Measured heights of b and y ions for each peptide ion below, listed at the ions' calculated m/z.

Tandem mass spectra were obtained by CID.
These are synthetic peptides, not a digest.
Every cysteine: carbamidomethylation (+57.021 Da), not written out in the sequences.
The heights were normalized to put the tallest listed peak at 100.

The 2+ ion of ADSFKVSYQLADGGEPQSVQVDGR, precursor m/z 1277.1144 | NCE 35
m/z 446.236 (I 2) "y4"
m/z 549.267 (I 3) "b5"
m/z 574.294 (I 8) "y5"
m/z 648.335 (I 11) "b6"
m/z 673.363 (I 3) "y6"
m/z 735.367 (I 4) "b7"
m/z 760.395 (I 7) "y7"
m/z 888.453 (I 1) "y8"
m/z 898.430 (I 4) "b8"
m/z 953.451 (I 2) "y18²⁺"
m/z 985.506 (I 69) "y9"
m/z 1026.489 (I 5) "b9"
m/z 1067.032 (I 6) "y20²⁺"
m/z 1104.034 (I 1) "b21²⁺"
m/z 1114.549 (I 5) "y10"
m/z 1139.573 (I 16) "b10"
m/z 1140.566 (I 8) "y21²⁺"
m/z 1171.570 (I 7) "y11"
m/z 1184.082 (I 48) "y22²⁺"
m/z 1210.610 (I 13) "b11"
m/z 1228.592 (I 100) "y12"
m/z 1241.596 (I 2) "y23²⁺"
m/z 1325.637 (I 50) "b12"
m/z 1343.619 (I 18) "y13"
m/z 1382.659 (I 5) "b13"
m/z 1414.656 (I 21) "y14"
m/z 1439.680 (I 2) "b14"
m/z 1527.740 (I 14) "y15"
m/z 1568.723 (I 28) "b15"
m/z 1655.798 (I 5) "y16"
m/z 1793.834 (I 5) "b17"
m/z 1818.862 (I 7) "y17"
m/z 1905.894 (I 17) "y18"
m/z 1979.935 (I 5) "b19"

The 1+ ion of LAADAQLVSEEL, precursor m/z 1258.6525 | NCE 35
m/z 371.193 (I 1) "b4"
m/z 442.230 (I 1) "b5"
m/z 570.288 (I 8) "b6"
m/z 683.372 (I 18) "b7"
m/z 689.372 (I 4) "y6"
m/z 782.441 (I 71) "b8"
m/z 817.430 (I 5) "y7"
m/z 869.473 (I 11) "b9"
m/z 888.467 (I 4) "y8"
m/z 998.515 (I 45) "b10"
m/z 1003.494 (I 1) "y9"
m/z 1074.531 (I 5) "y10"
m/z 1127.558 (I 100) "b11"
m/z 1145.568 (I 4) "y11"

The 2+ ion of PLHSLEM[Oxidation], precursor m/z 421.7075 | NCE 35
m/z 166.053 (I 100) "y1"
m/z 211.144 (I 21) "b2"
m/z 218.121 (I 1) "b4²⁺"
m/z 274.663 (I 10) "b5²⁺"
m/z 295.096 (I 22) "y2"
m/z 316.639 (I 10) "y5²⁺"
m/z 339.184 (I 29) "b6²⁺"
m/z 348.203 (I 32) "b3"
m/z 373.181 (I 6) "y6²⁺"
m/z 408.180 (I 29) "y3"
m/z 435.235 (I 12) "b4"
m/z 495.212 (I 21) "y4"
m/z 548.319 (I 75) "b5"
m/z 632.271 (I 51) "y5"
m/z 677.362 (I 89) "b6"
m/z 745.355 (I 4) "y6"

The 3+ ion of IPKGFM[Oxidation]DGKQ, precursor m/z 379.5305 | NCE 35
m/z 147.076 (I 5) "y1"
m/z 211.144 (I 1) "b2"
m/z 272.168 (I 4) "b5²⁺"
m/z 297.631 (I 3) "y5²⁺"
m/z 332.193 (I 3) "y3"
m/z 339.239 (I 1) "b3"
m/z 345.686 (I 5) "b6²⁺"
m/z 371.165 (I 8) "y6²⁺"
m/z 403.199 (I 3) "b7²⁺"
m/z 431.710 (I 2) "b8²⁺"
m/z 447.220 (I 6) "y4"
m/z 463.724 (I 18) "y8²⁺"
m/z 495.758 (I 13) "b9²⁺"
m/z 512.250 (I 100) "y9²⁺"
m/z 543.329 (I 2) "b5"
m/z 594.255 (I 1) "y5"
m/z 798.345 (I 1) "y7"

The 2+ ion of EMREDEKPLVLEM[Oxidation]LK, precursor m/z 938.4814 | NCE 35
m/z 407.232 (I 10) "y3"
m/z 417.191 (I 7) "b3"
m/z 536.275 (I 10) "y4"
m/z 546.234 (I 7) "b4"
m/z 649.359 (I 28) "y5"
m/z 661.261 (I 100) "b5"
m/z 670.848 (I 7) "b11²⁺"
m/z 735.369 (I 7) "b12²⁺"
m/z 748.427 (I 14) "y6"
m/z 790.304 (I 52) "b6"
m/z 808.887 (I 14) "b13²⁺"
m/z 865.429 (I 41) "b14²⁺"
m/z 873.960 (I 55) "y14²⁺"
m/z 918.399 (I 62) "b7"
m/z 958.564 (I 38) "y8"
m/z 1086.659 (I 28) "y9"
m/z 1128.535 (I 14) "b9"
m/z 1215.702 (I 69) "y10"
m/z 1227.604 (I 48) "b10"
m/z 1330.729 (I 10) "y11"
m/z 1340.688 (I 24) "b11"
m/z 1459.771 (I 3) "y12"
m/z 1469.730 (I 24) "b12"

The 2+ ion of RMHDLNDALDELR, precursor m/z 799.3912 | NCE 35
m/z 288.149 (I 30) "b2"
m/z 358.701 (I 4) "y6²⁺"
m/z 384.185 (I 3) "b6²⁺"
m/z 417.246 (I 39) "y3"
m/z 425.208 (I 7) "b3"
m/z 441.698 (I 4) "b7²⁺"
m/z 477.217 (I 2) "b8²⁺"
m/z 529.777 (I 3) "y9²⁺"
m/z 532.273 (I 3) "y4"
m/z 533.759 (I 2) "b9²⁺"
m/z 540.235 (I 72) "b4"
m/z 591.272 (I 6) "b10²⁺"
m/z 645.357 (I 4) "y5"
m/z 653.319 (I 13) "b5"
m/z 655.820 (I 8) "y11²⁺"
m/z 712.335 (I 8) "b12²⁺"
m/z 716.394 (I 100) "y6"
m/z 721.341 (I 6) "y12²⁺"
m/z 767.362 (I 28) "b6"
m/z 831.421 (I 6) "y7"
m/z 882.389 (I 97) "b7"
m/z 945.464 (I 5) "y8"
m/z 953.426 (I 3) "b8"
m/z 1058.548 (I 74) "y9"
m/z 1066.510 (I 8) "b9"
m/z 1173.575 (I 9) "y10"
m/z 1181.537 (I 51) "b10"
m/z 1310.634 (I 29) "y11"
m/z 1423.663 (I 12) "b12"
m/z 1441.674 (I 8) "y12"